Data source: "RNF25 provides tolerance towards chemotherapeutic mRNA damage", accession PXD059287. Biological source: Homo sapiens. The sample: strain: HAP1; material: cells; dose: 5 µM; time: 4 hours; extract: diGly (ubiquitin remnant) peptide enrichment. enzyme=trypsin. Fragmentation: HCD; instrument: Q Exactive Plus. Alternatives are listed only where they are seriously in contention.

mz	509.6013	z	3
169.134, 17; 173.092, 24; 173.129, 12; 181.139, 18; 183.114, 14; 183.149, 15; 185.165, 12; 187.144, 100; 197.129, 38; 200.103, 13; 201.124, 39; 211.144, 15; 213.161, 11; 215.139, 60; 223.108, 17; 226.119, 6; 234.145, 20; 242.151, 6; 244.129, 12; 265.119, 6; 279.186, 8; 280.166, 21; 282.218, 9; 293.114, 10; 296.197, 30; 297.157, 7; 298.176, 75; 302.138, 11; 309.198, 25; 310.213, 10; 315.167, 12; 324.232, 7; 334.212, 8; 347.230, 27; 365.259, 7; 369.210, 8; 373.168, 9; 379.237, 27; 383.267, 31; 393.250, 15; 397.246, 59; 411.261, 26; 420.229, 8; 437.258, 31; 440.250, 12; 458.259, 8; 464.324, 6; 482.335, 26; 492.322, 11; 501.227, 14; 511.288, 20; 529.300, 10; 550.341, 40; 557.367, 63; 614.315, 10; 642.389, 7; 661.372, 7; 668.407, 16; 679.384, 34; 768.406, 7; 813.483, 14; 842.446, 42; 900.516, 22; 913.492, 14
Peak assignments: 181.139: y1 +R[Label:13C(6)] | 309.198: y3 +GA | 437.258: y4 +Q | 550.341: y5 +L | 679.384: y6 +E | 842.446: y7 +Y | 913.492: y8 +A | 173.092: b2 +TA | 302.138: b3 +E | 501.227: b5 +AQ | 614.315: b6 +L | 420.229: y4-NH3 | 661.372: y6-H2O
Sequence: TAEAQLAYELQGAR[Label:13C(6)]
Posterior probability: 99%
Chemical formula: C59[13C]6H105N19O23
Monoisotopic mass: 1525.7832 Da
Mass error: -0.7 ppm
Bonds covered: 10 of 13
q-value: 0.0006
Protein match: Flotillin-2 (FLOT2, Q14254)
Protein positions: 234-247
Protein's organism: Homo sapiens
Measured neutral mass: 1525.782 Da
Stretches of unproven order: T1-A2, A4-Q5, G12-A13